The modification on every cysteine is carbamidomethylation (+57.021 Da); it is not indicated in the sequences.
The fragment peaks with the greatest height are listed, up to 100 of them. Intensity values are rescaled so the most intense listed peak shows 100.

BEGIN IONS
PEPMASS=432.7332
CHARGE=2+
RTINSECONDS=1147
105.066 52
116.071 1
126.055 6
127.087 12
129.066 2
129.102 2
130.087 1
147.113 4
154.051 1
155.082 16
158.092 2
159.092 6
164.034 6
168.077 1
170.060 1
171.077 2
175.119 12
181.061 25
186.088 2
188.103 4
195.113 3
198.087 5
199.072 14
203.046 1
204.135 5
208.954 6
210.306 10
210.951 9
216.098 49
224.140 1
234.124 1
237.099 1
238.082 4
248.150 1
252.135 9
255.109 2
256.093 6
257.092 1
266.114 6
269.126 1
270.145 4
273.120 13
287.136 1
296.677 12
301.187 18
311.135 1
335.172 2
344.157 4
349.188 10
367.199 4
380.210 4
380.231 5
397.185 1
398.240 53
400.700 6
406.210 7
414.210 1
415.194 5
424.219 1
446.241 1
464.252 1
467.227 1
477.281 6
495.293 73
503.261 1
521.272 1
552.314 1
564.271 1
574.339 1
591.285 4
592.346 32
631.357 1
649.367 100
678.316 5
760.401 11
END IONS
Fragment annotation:
127.087  internal GP-CO
129.102  y1-H2O
130.087  y1-NH3
147.113  y1
155.082  internal GP
158.092  internal QG-CO
186.088  internal QG
188.103  a2
195.113  internal PP
198.087  b2-H2O
199.072  b2-NH3
204.135  y2
216.098  b2
248.150  y5++
252.135  internal GPP
255.109  b3-H2O
256.093  b3-NH3
273.120  b3
296.677  y6++
301.187  y3
349.188  internal GPPP
380.231  y4-H2O
398.240  y4
424.219  parent-NH3++
446.241  internal PPPPG
467.227  b5
495.293  y5
592.346  y6
649.367  y7
760.401  y8-NH3
Candidate: SQGPPPPGK (very high, 99%)
Chemical formula: C38H61N11O12; Calculated mass: 863.4501 Da; Matched intensity: 68%; Backbone bonds with an ion: 7 of 8; Precursor neutral mass: 863.452 Da

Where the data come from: The sample is from Homo sapiens. Recorded for this sample: material: stimulated saliva; extract: LysC and trypsin digest; method: nano-LC C18 reversed phase, Q Exactive HF, top12 DDA HCD. Frag. method: HCD.